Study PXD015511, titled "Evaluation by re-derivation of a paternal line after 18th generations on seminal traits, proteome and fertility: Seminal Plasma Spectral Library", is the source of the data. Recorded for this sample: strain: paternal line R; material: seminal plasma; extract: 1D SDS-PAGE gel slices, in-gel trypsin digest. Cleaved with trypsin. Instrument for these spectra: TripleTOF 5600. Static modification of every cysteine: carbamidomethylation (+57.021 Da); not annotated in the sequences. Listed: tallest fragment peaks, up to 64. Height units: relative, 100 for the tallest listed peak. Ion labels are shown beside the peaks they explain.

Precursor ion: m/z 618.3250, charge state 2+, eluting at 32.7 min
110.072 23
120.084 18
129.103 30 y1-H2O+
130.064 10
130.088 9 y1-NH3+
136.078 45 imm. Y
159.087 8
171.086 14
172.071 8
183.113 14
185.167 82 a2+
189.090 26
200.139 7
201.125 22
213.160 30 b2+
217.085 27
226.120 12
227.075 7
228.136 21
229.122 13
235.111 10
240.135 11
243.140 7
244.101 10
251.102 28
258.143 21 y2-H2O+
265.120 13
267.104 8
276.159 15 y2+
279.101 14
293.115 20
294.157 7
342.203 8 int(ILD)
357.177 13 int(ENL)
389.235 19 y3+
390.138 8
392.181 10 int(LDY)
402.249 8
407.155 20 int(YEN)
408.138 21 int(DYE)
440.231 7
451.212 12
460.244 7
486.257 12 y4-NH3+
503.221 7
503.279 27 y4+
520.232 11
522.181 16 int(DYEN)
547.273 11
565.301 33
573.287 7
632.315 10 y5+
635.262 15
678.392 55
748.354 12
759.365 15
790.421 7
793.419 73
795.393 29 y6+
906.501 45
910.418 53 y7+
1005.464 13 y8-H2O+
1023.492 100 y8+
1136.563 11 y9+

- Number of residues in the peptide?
  It contains 10 residues.

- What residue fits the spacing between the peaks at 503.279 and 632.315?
  The interval measures 129.036 and matches glutamate (E), residue mass 129.043.

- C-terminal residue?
  Lysine [K].

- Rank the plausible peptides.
  VILDYENLEK
ID confidence: 90%

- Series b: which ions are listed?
  b2.